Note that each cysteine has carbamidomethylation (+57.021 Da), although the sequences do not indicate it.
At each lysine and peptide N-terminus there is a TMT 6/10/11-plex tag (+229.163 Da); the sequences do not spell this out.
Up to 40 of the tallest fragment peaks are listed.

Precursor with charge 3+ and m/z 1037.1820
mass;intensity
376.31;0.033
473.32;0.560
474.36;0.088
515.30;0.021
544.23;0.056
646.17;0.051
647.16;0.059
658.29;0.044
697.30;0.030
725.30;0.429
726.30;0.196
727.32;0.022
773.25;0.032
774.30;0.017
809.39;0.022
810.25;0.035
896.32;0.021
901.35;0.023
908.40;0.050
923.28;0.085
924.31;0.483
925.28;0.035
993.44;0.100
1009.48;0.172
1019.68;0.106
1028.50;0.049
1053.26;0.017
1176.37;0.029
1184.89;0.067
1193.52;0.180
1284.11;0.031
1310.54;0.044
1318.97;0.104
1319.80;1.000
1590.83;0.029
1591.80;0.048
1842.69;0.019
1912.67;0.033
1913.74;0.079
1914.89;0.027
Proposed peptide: PSTPIPPQEGEEVGESSEEQDNAPK, 0.90
Modified residues: only the fixed ones
Chemical formula: C126[13C]8H211N31[15N]2O51
Calculated mass: 3108.5141 Da
Error: +3.2 ppm
Cleavages seen: 10 of 24
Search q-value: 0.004
Taxon: Homo sapiens
Neutral mass: 3108.524 Da
Matched peaks: 376.31 is y1 | 473.32 is y2 | 474.36 is y2 isotope | 515.30 is b3 | 544.23 is y3 | 658.29 is y4 | 697.30 is a5 | 725.30 is b5 | 726.30 is b5 isotope | 773.25 is y5 | 774.30 is y5 isotope | 810.25 is y13 2+ | 923.28 is b16-H2O 2+ | 1019.68 is a8 | 1176.37 is b9 | 1193.52 is y20 2+ | 1318.97 is b23 2+ | 1590.83 is b13

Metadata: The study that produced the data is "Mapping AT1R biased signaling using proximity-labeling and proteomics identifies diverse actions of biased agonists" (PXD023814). The sample was taken from Homo sapiens. Sample details: material: cells (streptavidin-enriched proximity-labeled proteins); genotype: doxycycline-inducible AT1R-APEX overexpression; extract: biotin-streptavidin enrichment; method: TMT multiplexed labeling, Orbitrap. The peptides result from digestion with trypsin. Which fragmentation method? CID. Fragments were measured at unit resolution, so match them within 0.5 m/z.